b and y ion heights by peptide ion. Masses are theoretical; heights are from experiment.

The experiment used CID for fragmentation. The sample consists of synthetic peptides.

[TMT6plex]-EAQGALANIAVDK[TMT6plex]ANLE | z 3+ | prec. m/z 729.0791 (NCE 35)
261.1445 43 y2
375.1874 43 y3
446.2245 87 y4
544.8111 87 y8^2
615.3300 87 b4
658.3746 87 y10^2
686.3671 174 b5
693.8931 43 y11^2
799.4511 87 b6
803.4824 87 y5
814.4645 43 y14^2
870.4882 999 b7
878.4938 43 y15^2
906.0250 912 b14^2
914.0123 130 y16^2
918.5094 174 y6
963.0464 434 b15^2
984.5312 130 b8
1017.5778 87 y7
1019.5885 43 b16^2
1088.6149 130 y8

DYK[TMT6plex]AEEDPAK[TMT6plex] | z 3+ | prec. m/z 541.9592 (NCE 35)
272.6864 999 y3^2
279.0975 50 b2
318.6814 50 b3^2
330.1999 270 y4^2
354.1999 50 b4^2
376.2757 579 y1
394.7212 80 y5^2
418.7212 380 b5^2
447.3128 360 y2
459.2425 100 y6^2
483.2425 480 b6^2
494.7611 70 y7^2
589.2823 110 b8^2
624.8009 150 b9^2
636.3555 240 b3
659.3926 310 y4
673.3900 70 y8^2
707.3926 160 b4
754.9217 10 y9^2
788.4351 180 y5
836.4351 190 b5
917.4777 30 y6
965.4777 80 b6
1080.5046 260 b7

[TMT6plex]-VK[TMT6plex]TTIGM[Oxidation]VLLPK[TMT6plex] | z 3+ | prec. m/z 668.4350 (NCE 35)
237.1679 20 y2^2
329.2386 20 b1
343.7519 50 b2^2
376.2757 280 y1
444.7996 80 b4^2
473.3285 999 y2
501.3416 170 b5^2
529.8524 90 b6^2
558.3566 10 y8^2
586.4125 290 y3
603.3701 350 b7^2
608.8804 20 y9^2
652.9042 659 b8^2
686.4965 10 b2
699.4966 230 y4
709.4463 909 b9^2
765.9883 599 b10^2
787.5442 40 b3
798.5651 50 y5
814.5147 300 b11^2
838.0333 50 y11^2
888.5919 50 b4
945.6005 20 y6
1001.6760 30 b5
1002.6219 40 y7
1058.6974 20 b6

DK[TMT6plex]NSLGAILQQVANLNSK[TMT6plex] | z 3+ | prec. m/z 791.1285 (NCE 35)
345.7210 16 y4^2
376.2757 491 y1
402.7425 16 y5^2
458.2585 48 b7^2
463.3078 270 y2
473.2921 222 b2
487.7953 32 y7^2
514.8005 95 b8^2
551.8245 32 y8^2
571.3425 174 b9^2
577.3507 650 y3
587.3350 79 b3
615.8538 63 y9^2
635.3718 238 b10^2
672.3959 95 y10^2
674.3671 143 b4
690.4348 270 y4
699.4011 365 b11^2
728.9379 79 y11^2
748.9354 999 b12^2
764.4564 143 y12^2
784.4539 79 b13^2
804.4777 333 y5
841.4753 270 b14^2
844.4726 48 b6
849.5092 111 y14^2
875.5148 476 y6
893.0252 79 y15^2
898.0174 682 b15^2
915.5097 79 b7
950.0467 190 y16^2
955.0389 460 b16^2
974.5832 143 y7
998.5549 444 b17^2
1028.5938 79 b8
1102.6418 63 y8
1141.6779 79 b9
1230.7003 63 y9
1269.7365 32 b10
1397.7950 16 b11

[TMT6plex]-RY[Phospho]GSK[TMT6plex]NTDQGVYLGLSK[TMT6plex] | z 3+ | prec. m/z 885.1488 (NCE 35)
343.6649 20 b3^2
376.2757 120 y1
386.2713 30 b1
463.3078 130 y2
565.8098 30 b5^2
576.3918 70 y3
597.3582 10 y9^2
622.8313 60 b6^2
629.3010 20 b2
633.4133 450 y4
654.8717 30 y10^2
673.3551 50 b7^2
686.3224 30 b3
705.3955 20 y11^2
730.8686 999 b8^2
746.4974 300 y5
762.4170 10 y12^2
773.3545 100 b4
794.8979 120 b9^2
823.4086 180 b10^2
872.9428 240 b11^2
909.5607 290 y6
941.0460 140 y13^2
954.4745 300 b12^2
984.5620 30 y14^2
1008.6291 60 y7
1011.0165 330 b13^2
1013.0727 40 y15^2
1039.5272 110 b14^2
1065.6505 140 y8
1096.0693 140 b15^2
1130.6124 80 b5
1134.5875 40 y16^2
1139.5853 30 b16^2
1193.7091 549 y9
1308.7361 30 y10
1409.7838 20 y11
1460.7299 30 b8
1523.8267 10 y12

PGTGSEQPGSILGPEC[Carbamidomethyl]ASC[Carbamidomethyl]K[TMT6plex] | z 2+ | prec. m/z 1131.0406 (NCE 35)
376.2757 50 y1
400.1827 20 b5
529.2253 60 b6
536.3064 80 y2
623.3384 150 y3
657.2839 300 b7
694.3755 60 y4
725.8652 10 y11^2
754.3366 10 b8
802.9023 150 y13^2
811.3581 40 b9
854.4062 220 y5
866.9316 30 y14^2
898.3901 70 b10
974.9689 10 y16^2
983.4488 120 y6
1003.4797 40 y17^2
1011.4742 160 b11
1054.0035 40 y18^2
1080.5016 519 y7
1082.5143 110 y19^2
1137.5229 450 y8
1181.5797 70 b13
1250.6071 739 y9
1363.6912 190 y10
1407.6750 40 b15
1450.7231 100 y11
1507.7446 80 y12
1567.7057 10 b16
1604.7974 999 y13
1638.7428 10 b17
1732.8560 60 y14

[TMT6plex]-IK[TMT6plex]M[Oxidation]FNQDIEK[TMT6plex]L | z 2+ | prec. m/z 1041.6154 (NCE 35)
343.2543 40 b1
489.3598 340 y2
618.4024 180 y3
618.8624 30 b6^2
676.3759 60 b7^2
700.5121 250 b2
731.4865 999 y4
732.9179 230 b8^2
797.4392 50 b9^2
846.5134 100 y5
847.5475 80 b3
870.4919 140 y10^2
974.5720 110 y6
976.0681 509 b10^2
994.6160 50 b4
1088.6149 110 y7
1108.6589 50 b5
1235.6833 130 y8
1236.7175 100 b6
1351.7444 470 b7
1382.7188 80 y9
1464.8285 90 b8
1593.8711 190 b9
1739.9766 40 y10

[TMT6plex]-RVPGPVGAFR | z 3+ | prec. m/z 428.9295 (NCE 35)
175.1190 190 y1
193.6393 130 b1^2
197.1159 30 y3^2
243.1735 30 b2^2
291.6999 30 b3^2
320.2106 230 b4^2
322.1874 60 y2
323.6872 230 y6^2
368.7370 100 b5^2
386.2713 80 b1
393.2245 80 y3
400.7243 110 y8^2
418.2712 130 b6^2
446.7820 180 b7^2
450.2459 679 y4
482.3005 999 b8^2
485.3397 20 b2
549.3143 270 y5
555.8347 869 b9^2
639.4139 30 b4
646.3671 300 y6
703.3886 120 y7
800.4413 140 y8
892.5566 10 b7
899.5098 20 y9
963.5937 50 b8

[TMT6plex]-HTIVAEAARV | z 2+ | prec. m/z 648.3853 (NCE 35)
345.2245 30 y3
367.2291 20 b1
376.2368 10 b5^2
416.2616 60 y4
440.7581 30 b6^2
468.2768 30 b2
476.2767 40 b7^2
511.7953 10 b8^2
545.3042 20 y5
581.3608 70 b3
589.8458 220 b9^2
616.3413 999 y6
680.4293 30 b4
715.4097 30 y7
751.4664 20 b5
828.4938 30 y8
880.5090 60 b6
929.5414 80 y9
951.5461 20 b7
1022.5832 10 b8

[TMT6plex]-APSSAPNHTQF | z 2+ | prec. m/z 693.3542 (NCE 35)
301.2073 30 b1
496.2616 70 b8^2
532.2514 20 y4
546.7854 999 b9^2
572.3242 20 b4
610.8147 150 b10^2
643.3613 110 b5
743.3471 50 y6
854.4570 50 b7
991.5159 40 b8
1085.5011 30 y10
1092.5636 20 b9

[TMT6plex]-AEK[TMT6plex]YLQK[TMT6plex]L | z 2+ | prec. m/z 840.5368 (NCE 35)
301.2073 40 b1
430.2499 60 b2
447.2865 10 y5^2
489.3598 130 y2
532.3312 30 b5^2
596.3605 90 b6^2
617.4184 110 y3
625.9155 290 y6^2
690.4368 150 y7^2
730.5024 90 y4
774.9895 999 b7^2
787.5078 110 b3
893.5658 170 y5
950.5712 110 b4
1063.6552 100 b5
1191.7137 180 b6
1250.8236 80 y6
1379.8662 70 y7

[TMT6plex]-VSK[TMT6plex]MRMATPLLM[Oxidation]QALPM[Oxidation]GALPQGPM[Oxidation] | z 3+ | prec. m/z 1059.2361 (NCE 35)
320.1275 30 y3
545.2388 220 y5
658.3229 30 y6
682.4014 20 b8^2
786.3815 10 y8
787.4698 30 b10^2
844.0118 70 b11^2
904.5690 20 b4
917.5295 50 b12^2
981.5588 50 b13^2
1017.0773 130 b14^2
1030.4696 180 y10
1073.6194 240 b15^2
1122.1458 10 b16^2
1143.5537 10 y11
1195.6635 50 b17^2
1259.6927 130 b19^2
1316.2347 999 b20^2
1363.7954 20 b8
1364.7611 20 b21^2
1428.7904 120 b22^2
1457.3011 90 b23^2